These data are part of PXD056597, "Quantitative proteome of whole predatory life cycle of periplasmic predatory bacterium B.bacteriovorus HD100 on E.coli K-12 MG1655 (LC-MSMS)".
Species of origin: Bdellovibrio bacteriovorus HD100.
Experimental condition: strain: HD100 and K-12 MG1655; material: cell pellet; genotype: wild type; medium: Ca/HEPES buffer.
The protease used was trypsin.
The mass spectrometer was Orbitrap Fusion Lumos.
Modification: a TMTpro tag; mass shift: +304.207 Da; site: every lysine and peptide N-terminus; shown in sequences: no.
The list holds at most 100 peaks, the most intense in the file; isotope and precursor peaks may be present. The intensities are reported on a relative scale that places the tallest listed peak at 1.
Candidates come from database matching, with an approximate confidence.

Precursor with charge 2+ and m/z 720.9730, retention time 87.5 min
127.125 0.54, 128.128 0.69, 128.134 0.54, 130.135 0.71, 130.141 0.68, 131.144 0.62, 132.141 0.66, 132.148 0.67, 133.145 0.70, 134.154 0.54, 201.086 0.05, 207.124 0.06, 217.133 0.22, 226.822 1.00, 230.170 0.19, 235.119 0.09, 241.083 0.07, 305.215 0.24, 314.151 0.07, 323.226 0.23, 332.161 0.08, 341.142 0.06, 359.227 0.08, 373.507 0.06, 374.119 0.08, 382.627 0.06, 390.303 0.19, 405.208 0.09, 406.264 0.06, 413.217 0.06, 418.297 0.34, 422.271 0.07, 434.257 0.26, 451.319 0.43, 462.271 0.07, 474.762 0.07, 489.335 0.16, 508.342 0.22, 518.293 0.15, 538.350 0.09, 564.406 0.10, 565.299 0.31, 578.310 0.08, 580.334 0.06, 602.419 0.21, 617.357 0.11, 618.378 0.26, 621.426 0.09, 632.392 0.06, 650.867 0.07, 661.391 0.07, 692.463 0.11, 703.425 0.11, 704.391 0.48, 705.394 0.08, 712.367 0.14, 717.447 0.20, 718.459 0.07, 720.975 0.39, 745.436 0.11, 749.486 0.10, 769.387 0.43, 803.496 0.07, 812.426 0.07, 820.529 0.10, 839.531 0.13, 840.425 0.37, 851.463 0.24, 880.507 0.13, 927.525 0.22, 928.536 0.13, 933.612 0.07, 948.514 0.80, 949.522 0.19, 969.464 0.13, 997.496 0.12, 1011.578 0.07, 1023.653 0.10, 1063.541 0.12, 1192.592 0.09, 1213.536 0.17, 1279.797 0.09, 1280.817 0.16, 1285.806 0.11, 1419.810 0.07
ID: IALFALGK - almost certain
PTMs: only the fixed ones | Explained intensity: 49% | Bond coverage: 7 of 7 | Protein match: Glutamate-ammonia-ligase adenylyltransferase (glnE, Q6MRB3) | Residues: 60-67 | Species: Bdellovibrio bacteriovorus | Precursor neutral mass: 1439.931 Da
Labelled peaks:
| m/z | ion |
|---|---|
| 127.125 | reporter |
| 128.128 | reporter |
| 128.134 | reporter |
| 130.135 | reporter |
| 130.141 | reporter |
| 131.144 | reporter |
| 132.141 | reporter |
| 132.148 | reporter |
| 133.145 | reporter |
| 134.154 | reporter |
| 305.215 | cleaved tag |
| 390.303 | a1 |
| 418.297 | b1 |
| 451.319 | y1 |
| 489.335 | b2 |
| 508.342 | y2 |
| 602.419 | b3 |
| 621.426 | y3 |
| 692.463 | y4 |
| 720.975 | p^2 |
| 749.486 | b4 |
| 820.529 | b5 |
| 839.531 | y5 |
| 933.612 | b6 |
| 1023.653 | y7 |